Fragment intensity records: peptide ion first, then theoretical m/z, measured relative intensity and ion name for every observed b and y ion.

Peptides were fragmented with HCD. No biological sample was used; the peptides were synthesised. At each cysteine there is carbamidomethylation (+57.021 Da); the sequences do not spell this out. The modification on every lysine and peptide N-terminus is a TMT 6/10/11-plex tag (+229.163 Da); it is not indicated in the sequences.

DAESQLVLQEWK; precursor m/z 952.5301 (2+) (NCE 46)
m/z: 345.20; Int: 85.0 [b1]
m/z: 376.28; Int: 35.0 [y1]
m/z: 416.23; Int: 36.0 [b2]
m/z: 545.28; Int: 65.0 [b3]
m/z: 562.36; Int: 25.0 [y2]
m/z: 632.31; Int: 50.0 [b4]
m/z: 691.40; Int: 8.0 [y3]
m/z: 760.37; Int: 100.0 [b5]
m/z: 819.46; Int: 5.0 [y4]
m/z: 873.45; Int: 50.0 [b6]
m/z: 932.54; Int: 4.0 [y5]
m/z: 972.52; Int: 16.0 [b7]
m/z: 1031.61; Int: 2.0 [y6]
m/z: 1085.60; Int: 3.0 [b8]

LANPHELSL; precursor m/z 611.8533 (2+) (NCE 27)
m/z: 219.13; Int: 3.0 [y2]
m/z: 332.22; Int: 1.0 [y3]
m/z: 381.73; Int: 17.0 [b5²⁺]
m/z: 414.29; Int: 1.0 [b2]
m/z: 446.25; Int: 100.0 [b6²⁺]
m/z: 461.26; Int: 2.0 [y4]
m/z: 502.79; Int: 68.0 [b7²⁺]
m/z: 528.33; Int: 10.0 [b3]
m/z: 546.31; Int: 38.0 [b8²⁺]
m/z: 625.39; Int: 1.0 [b4]
m/z: 695.37; Int: 2.0 [y6]
m/z: 762.45; Int: 4.0 [b5]
m/z: 891.49; Int: 1.0 [b6]

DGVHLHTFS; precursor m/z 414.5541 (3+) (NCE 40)
m/z: 106.05; Int: 13.0 [y1]
m/z: 253.12; Int: 7.0 [y2]
m/z: 319.68; Int: 45.0 [b4²⁺]
m/z: 345.20; Int: 21.0 [b1]
m/z: 376.22; Int: 5.0 [b5²⁺]
m/z: 402.22; Int: 56.0 [b2]
m/z: 444.75; Int: 3.0 [b6²⁺]
m/z: 501.29; Int: 100.0 [b3]
m/z: 638.35; Int: 84.0 [b4]
m/z: 751.43; Int: 29.0 [b5]

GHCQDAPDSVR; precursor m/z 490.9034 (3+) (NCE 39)
m/z: 175.12; Int: 37.0 [y1]
m/z: 212.63; Int: 23.0 [b2²⁺]
m/z: 274.19; Int: 4.0 [y2]
m/z: 287.15; Int: 20.0 [y5²⁺]
m/z: 287.19; Int: 33.0 [b1]
m/z: 292.64; Int: 27.0 [b3²⁺]
m/z: 356.67; Int: 9.0 [b4²⁺]
m/z: 361.22; Int: 76.0 [y3]
m/z: 414.19; Int: 31.0 [b5²⁺]
m/z: 424.25; Int: 100.0 [b2]
m/z: 476.25; Int: 43.0 [y4]
m/z: 573.30; Int: 74.0 [y5]
m/z: 584.28; Int: 12.0 [b3]
m/z: 644.34; Int: 26.0 [y6]
m/z: 759.36; Int: 18.0 [y7]
m/z: 827.37; Int: 6.0 [b5]

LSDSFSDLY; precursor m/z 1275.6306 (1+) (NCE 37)
m/z: 343.25; Int: 34.0 [b1]
m/z: 430.29; Int: 16.0 [b2]
m/z: 545.31; Int: 100.0 [b3]
m/z: 632.35; Int: 35.0 [b4]
m/z: 779.41; Int: 13.0 [b5]
m/z: 866.45; Int: 9.0 [b6]
m/z: 981.47; Int: 56.0 [b7]
m/z: 1094.56; Int: 3.0 [b8]

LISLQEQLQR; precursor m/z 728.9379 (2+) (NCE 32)
m/z: 175.12; Int: 52.0 [y1]
m/z: 303.18; Int: 9.0 [y2]
m/z: 343.25; Int: 100.0 [b1]
m/z: 416.26; Int: 6.0 [y3]
m/z: 456.34; Int: 54.0 [b2]
m/z: 543.37; Int: 30.0 [b3]
m/z: 544.32; Int: 32.0 [y4]
m/z: 656.45; Int: 28.0 [b4]
m/z: 673.36; Int: 10.0 [y5]
m/z: 784.51; Int: 34.0 [b5]
m/z: 801.42; Int: 16.0 [y6]
m/z: 913.56; Int: 32.0 [b6]
m/z: 1001.54; Int: 55.0 [y8]
m/z: 1041.61; Int: 27.0 [b7]
m/z: 1114.62; Int: 57.0 [y9]
m/z: 1154.70; Int: 14.0 [b8]
m/z: 1282.76; Int: 12.0 [b9]

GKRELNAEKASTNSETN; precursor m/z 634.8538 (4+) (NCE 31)
m/z: 133.06; Int: 38.0 [y1]
m/z: 234.11; Int: 36.0 [y2]
m/z: 595.70; Int: 5.0 [b10³⁺]
m/z: 624.71; Int: 6.0 [b11³⁺]
m/z: 658.40; Int: 7.0 [b12³⁺]
m/z: 678.90; Int: 1.0 [b8²⁺]
m/z: 696.41; Int: 22.0 [b13³⁺]
m/z: 725.42; Int: 20.0 [b14³⁺]
m/z: 768.44; Int: 100.0 [b15³⁺]
m/z: 802.12; Int: 37.0 [b16³⁺]

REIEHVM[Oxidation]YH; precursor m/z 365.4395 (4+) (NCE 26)
m/z: 156.08; Int: 59.0 [y1]
m/z: 193.64; Int: 3.0 [b1²⁺]
m/z: 258.16; Int: 9.0 [b2²⁺]
m/z: 283.13; Int: 2.0 [y4²⁺]
m/z: 298.84; Int: 13.0 [b5³⁺]
m/z: 314.70; Int: 6.0 [b3²⁺]
m/z: 319.14; Int: 16.0 [y2]
m/z: 379.22; Int: 86.0 [b4²⁺]
m/z: 380.87; Int: 2.0 [b7³⁺]
m/z: 447.75; Int: 100.0 [b5²⁺]
m/z: 466.18; Int: 9.0 [y3]
m/z: 497.29; Int: 11.0 [b6²⁺]
m/z: 515.31; Int: 2.0 [b2]
m/z: 565.24; Int: 3.0 [y4]
m/z: 570.81; Int: 2.0 [b7²⁺]
m/z: 628.40; Int: 2.0 [b3]

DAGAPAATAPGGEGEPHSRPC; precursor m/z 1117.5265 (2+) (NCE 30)
m/z: 345.20; Int: 32.0 [b1]
m/z: 416.23; Int: 16.0 [b2]
m/z: 473.26; Int: 15.0 [b3]
m/z: 544.29; Int: 100.0 [b4]
m/z: 712.38; Int: 17.0 [b6]
m/z: 753.35; Int: 47.0 [y6]
m/z: 783.42; Int: 20.0 [b7]
m/z: 845.88; Int: 15.0 [y17²⁺]
m/z: 884.47; Int: 20.0 [b8]
m/z: 939.41; Int: 17.0 [y8]
m/z: 945.43; Int: 12.0 [y20²⁺]
m/z: 955.50; Int: 47.0 [b9]
m/z: 979.98; Int: 25.0 [b19²⁺]
m/z: 1279.55; Int: 71.0 [y12]
m/z: 1350.59; Int: 25.0 [y13]
m/z: 1451.63; Int: 11.0 [y14]
m/z: 1481.71; Int: 20.0 [b15]
m/z: 1690.76; Int: 34.0 [y17]

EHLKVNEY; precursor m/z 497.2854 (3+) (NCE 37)
m/z: 182.08; Int: 15.0 [y1]
m/z: 248.64; Int: 21.0 [b2²⁺]
m/z: 305.18; Int: 6.0 [b3²⁺]
m/z: 359.21; Int: 31.0 [b1]
m/z: 483.81; Int: 66.0 [b4²⁺]
m/z: 496.27; Int: 100.0 [b2]
m/z: 497.79; Int: 3.0 [y6²⁺]
m/z: 533.34; Int: 14.0 [b5²⁺]
m/z: 590.37; Int: 17.0 [b6²⁺]
m/z: 609.36; Int: 9.0 [b3]
m/z: 654.89; Int: 4.0 [b7²⁺]
m/z: 881.49; Int: 5.0 [y5]
m/z: 994.58; Int: 2.0 [y6]

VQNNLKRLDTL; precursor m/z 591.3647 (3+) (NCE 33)
m/z: 132.10; Int: 14.3 [y1]
m/z: 233.15; Int: 28.6 [y2]
m/z: 329.24; Int: 57.1 [b1]
m/z: 457.30; Int: 28.6 [b2]
m/z: 544.36; Int: 14.3 [y7²⁺]
m/z: 571.34; Int: 42.9 [b3]
m/z: 578.37; Int: 100.0 [b6²⁺]
m/z: 658.40; Int: 28.6 [y9²⁺]
m/z: 685.38; Int: 42.9 [b4]
m/z: 722.43; Int: 71.4 [y10²⁺]

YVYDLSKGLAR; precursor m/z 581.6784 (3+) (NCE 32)
m/z: 175.12; Int: 11.0 [y1]
m/z: 393.23; Int: 6.0 [b1]
m/z: 416.26; Int: 1.0 [y4]
m/z: 430.78; Int: 2.0 [y6²⁺]
m/z: 487.32; Int: 100.0 [y7²⁺]
m/z: 492.30; Int: 6.0 [b2]
m/z: 544.83; Int: 1.0 [y8²⁺]
m/z: 626.37; Int: 7.0 [y9²⁺]
m/z: 655.37; Int: 4.0 [b3]
m/z: 664.39; Int: 6.0 [b7²⁺]
m/z: 675.90; Int: 13.0 [y10²⁺]
m/z: 692.90; Int: 13.0 [b8²⁺]
m/z: 749.44; Int: 14.0 [b9²⁺]
m/z: 770.39; Int: 51.0 [b4]
m/z: 784.96; Int: 22.0 [b10²⁺]
m/z: 883.48; Int: 1.0 [b5]

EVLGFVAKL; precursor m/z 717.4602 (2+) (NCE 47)
m/z: 359.21; Int: 100.0 [b1]
m/z: 458.28; Int: 48.0 [b2]
m/z: 489.36; Int: 15.0 [y2]
m/z: 560.40; Int: 18.0 [y3]
m/z: 571.37; Int: 21.0 [b3]
m/z: 628.39; Int: 42.0 [b4]
m/z: 659.47; Int: 8.0 [y4]
m/z: 775.46; Int: 25.0 [b5]
m/z: 806.53; Int: 3.0 [y5]
m/z: 863.56; Int: 8.0 [y6]
m/z: 874.52; Int: 9.0 [b6]
m/z: 945.56; Int: 4.0 [b7]
m/z: 976.64; Int: 3.0 [y7]
m/z: 1075.71; Int: 1.0 [y8]

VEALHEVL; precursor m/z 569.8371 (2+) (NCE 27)
m/z: 132.10; Int: 1.0 [y1]
m/z: 231.17; Int: 1.0 [y2]
m/z: 360.21; Int: 1.0 [y3]
m/z: 390.23; Int: 28.0 [b5²⁺]
m/z: 454.76; Int: 100.0 [b6²⁺]
m/z: 497.27; Int: 3.0 [y4]
m/z: 504.29; Int: 53.0 [b7²⁺]
m/z: 529.32; Int: 2.0 [b3]
m/z: 642.40; Int: 13.0 [b4]
m/z: 779.46; Int: 4.0 [b5]
m/z: 908.50; Int: 1.0 [b6]